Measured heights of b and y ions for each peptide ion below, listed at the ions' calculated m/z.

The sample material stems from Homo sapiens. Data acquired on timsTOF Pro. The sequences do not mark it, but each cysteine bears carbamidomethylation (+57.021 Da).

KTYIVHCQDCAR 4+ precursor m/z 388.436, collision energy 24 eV
- 246.1561; 100 [y2]
- 406.1867; 44 [y3]
- 473.6845; 46 [y7++]
- 506.2973; 35 [b4]
- 521.2137; 22 [y4]
- 523.2188; 23 [y8++]
- 605.3657; 33 [b5]
- 649.2722; 66 [y5]
- 742.4246; 46 [b6]
- 809.3029; 54 [y6]

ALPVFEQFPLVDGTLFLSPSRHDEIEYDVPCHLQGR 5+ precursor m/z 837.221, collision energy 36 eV
- 282.1812; 43 [b3]
- 360.1990; 51 [y3]
- 434.2163; 100 [y7++]
- 473.2831; 34 [y4]
- 483.7505; 42 [y8++]
- 528.3181; 38 [b5]
- 610.3420; 41 [y5]
- 622.7957; 53 [y10++]
- 657.3607; 40 [b6]
- 687.3170; 48 [y11++]
- 770.3726; 71 [y6]
- 785.4192; 15 [b7]
- 808.3803; 48 [y13++]
- 867.4254; 75 [y7]
- 932.4876; 16 [b8]
- 966.4938; 19 [y8]
- 1012.4738; 34 [y16++]
- 1055.9897; 19 [y17++]
- 1081.5208; 25 [y9]
- 1148.0322; 41 [y19++]
- 1241.6929; 41 [b11]
- 1244.5841; 30 [y10]
- 1278.1084; 42 [y21++]
- 1356.7198; 31 [b12]

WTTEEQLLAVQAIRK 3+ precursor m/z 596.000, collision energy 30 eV
- 288.1343; 40 [b2]
- 303.2139; 32 [y2]
- 357.7347; 34 [y6++]
- 393.2532; 100 [y7++]
- 416.2980; 31 [y3]
- 449.7953; 40 [y8++]
- 487.3351; 85 [y4]
- 506.3373; 35 [y9++]
- 518.2245; 14 [b4]
- 570.3666; 56 [y10++]
- 615.3937; 69 [y5]
- 634.8879; 49 [y11++]
- 699.4092; 51 [y12++]
- 714.4621; 51 [y6]
- 749.9330; 96 [y13++]
- 775.3257; 14 [b6]
- 785.4992; 22 [y7]
- 800.4568; 31 [y14++]
- 888.4098; 25 [b7]
- 898.5833; 28 [y8]
- 1001.4938; 12 [b8]
- 1011.6673; 27 [y9]
- 1139.7260; 15 [y10]

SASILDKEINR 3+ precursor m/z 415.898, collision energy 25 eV
- 289.1619; 69 [y2]
- 402.2459; 49 [y3]
- 444.2509; 69 [y7++]
- 531.2885; 55 [y4]
- 544.3090; 100 [y9++]
- 579.8275; 44 [y10++]
- 659.3835; 38 [y5]
- 715.3985; 47 [b7]
- 774.4105; 31 [y6]
- 887.4945; 37 [y7]

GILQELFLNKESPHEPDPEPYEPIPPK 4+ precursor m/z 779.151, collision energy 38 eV
- 244.1656; 59 [y2]
- 284.1969; 49 [b3]
- 341.2183; 57 [y3]
- 470.7606; 100 [y8++]
- 541.2980; 23 [b5]
- 551.3552; 67 [y5]
- 654.3821; 30 [b6]
- 680.3978; 23 [y6]
- 689.8481; 57 [y12++]
- 801.4505; 40 [b7]
- 822.8989; 83 [y14++]
- 843.4611; 14 [y7]
- 868.4543; 87 [b15++]
- 914.5346; 44 [b8]
- 940.5139; 60 [y8]
- 974.4942; 54 [b17++]
- 1087.5419; 47 [b19++]
- 1166.6093; 15 [y10]

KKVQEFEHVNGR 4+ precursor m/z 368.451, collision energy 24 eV
- 291.6590; 42 [y5++]
- 346.1833; 32 [y3]
- 356.2656; 57 [b3]
- 445.2425; 93 [b7++]
- 445.2518; 100 [y4]
- 582.3107; 84 [y5]
- 613.3668; 58 [b5]
- 711.3533; 52 [y6]
- 760.4352; 58 [b6]
- 858.4217; 75 [y7]

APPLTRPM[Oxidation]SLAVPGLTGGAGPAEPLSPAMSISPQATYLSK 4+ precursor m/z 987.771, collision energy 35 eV
- 234.1448; 100 [y2]
- 454.2478; 88 [y8++]
- 625.8499; 65 [b12++]
- 810.4356; 61 [y7]
- 847.4451; 55 [y16++]
- 907.4883; 81 [y8]
- 931.0037; 70 [b20++]
- 994.5204; 68 [y9]
- 1079.5699; 55 [b23++]
- 1250.6925; 59 [b12]

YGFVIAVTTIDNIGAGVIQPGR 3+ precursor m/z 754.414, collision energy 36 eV
- 329.1932; 83 [y3]
- 368.1605; 9 [b3]
- 399.2350; 26 [y8++]
- 457.2518; 43 [y4]
- 467.2289; 41 [b4]
- 484.2878; 25 [y10++]
- 570.3358; 53 [y5]
- 580.3130; 22 [b5]
- 651.3501; 14 [b6]
- 669.4042; 22 [y6]
- 705.8886; 10 [y14++]
- 726.4257; 78 [y7]
- 750.4185; 31 [b7]
- 756.4125; 23 [y15++]
- 797.4628; 39 [y8]
- 851.4662; 3 [b8]
- 854.4843; 100 [y9]
- 952.5139; 19 [b9]
- 967.5684; 36 [y10]
- 1049.5864; 6 [y21++]
- 1065.5979; 7 [b10]
- 1081.6113; 23 [y11]
- 1180.6249; 12 [b11]
- 1196.6382; 22 [y12]
- 1294.6677; 21 [b12]
- 1410.7699; 8 [y14]

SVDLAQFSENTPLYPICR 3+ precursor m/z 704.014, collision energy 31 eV
- 302.1347; 58 [b3]
- 335.1496; 48 [y2]
- 415.2187; 64 [b4]
- 448.2337; 63 [y3]
- 459.7469; 100 [y7++]
- 545.2864; 80 [y4]
- 614.3144; 71 [b6]
- 708.3497; 40 [y5]
- 761.3828; 44 [b7]
- 918.4866; 41 [y7]

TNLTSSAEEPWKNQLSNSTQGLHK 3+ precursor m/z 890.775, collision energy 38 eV
- 216.0979; 90 [b2]
- 284.1717; 91 [y2]
- 329.1819; 98 [b3]
- 430.2296; 73 [b4]
- 454.2773; 38 [y4]
- 486.2489; 100 [y9++]
- 517.2617; 35 [b5]
- 675.3308; 43 [b7]
- 683.3835; 73 [y6]
- 770.4155; 38 [y7]
- 804.3734; 53 [b8]
- 869.4552; 66 [y15++]
- 884.4584; 27 [y8]
- 933.9765; 41 [y16++]
- 950.9554; 72 [b17++]
- 971.4905; 42 [y9]
- 998.4978; 76 [y17++]
- 1077.5323; 40 [y19++]
- 1084.5746; 21 [y10]
- 1121.0483; 75 [y20++]
- 1171.5721; 75 [y21++]
- 1228.1143; 77 [y22++]

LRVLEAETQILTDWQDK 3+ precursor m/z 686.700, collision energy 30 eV
- 390.1983; 35 [y3]
- 396.6798; 58 [y6++]
- 406.2372; 81 [b7++]
- 453.2218; 82 [y7++]
- 456.7611; 65 [b8++]
- 482.3449; 28 [b4]
- 520.7904; 55 [b9++]
- 573.7931; 94 [y9++]
- 576.2776; 38 [y4]
- 577.3324; 50 [b10++]
- 611.3875; 68 [b5]
- 624.3170; 57 [y10++]
- 682.4246; 29 [b6]
- 691.3046; 55 [y5]
- 724.3568; 14 [y12++]
- 792.3522; 100 [y6]
- 811.4672; 56 [b7]
- 905.4363; 85 [y7]
- 912.5149; 35 [b8]
- 1018.5204; 38 [y8]
- 1040.5735; 45 [b9]
- 1153.6576; 15 [b10]

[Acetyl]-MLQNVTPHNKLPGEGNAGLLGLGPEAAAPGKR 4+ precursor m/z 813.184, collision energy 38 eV
- 360.2354; 26 [y3]
- 400.2247; 47 [y8++]
- 415.2010; 77 [b3]
- 448.7511; 50 [y9++]
- 457.2881; 65 [y4]
- 477.2618; 83 [y10++]
- 528.3253; 44 [y5]
- 529.2439; 33 [b4]
- 562.3146; 48 [y12++]
- 599.3624; 48 [y6]
- 618.8566; 41 [y13++]
- 628.3123; 26 [b5]
- 659.8505; 50 [b11++]
- 670.3995; 40 [y7]
- 708.3768; 58 [b12++]
- 729.3600; 33 [b6]
- 799.4421; 51 [y8]
- 801.4089; 24 [b14++]
- 824.9601; 26 [y18++]
- 896.4948; 58 [y9]
- 922.4596; 25 [b17++]
- 950.9703; 92 [b18++]
- 953.5163; 40 [y10]
- 963.4717; 64 [b8]
- 966.5185; 100 [y21++]
- 1066.6003; 24 [y11]
- 1077.5146; 34 [b9]
- 1092.5652; 36 [b21++]
- 1123.6218; 36 [y12]
- 1149.1072; 40 [b22++]
- 1177.6179; 37 [b23++]
- 1236.7059; 21 [y13]
- 1318.6936; 42 [b11]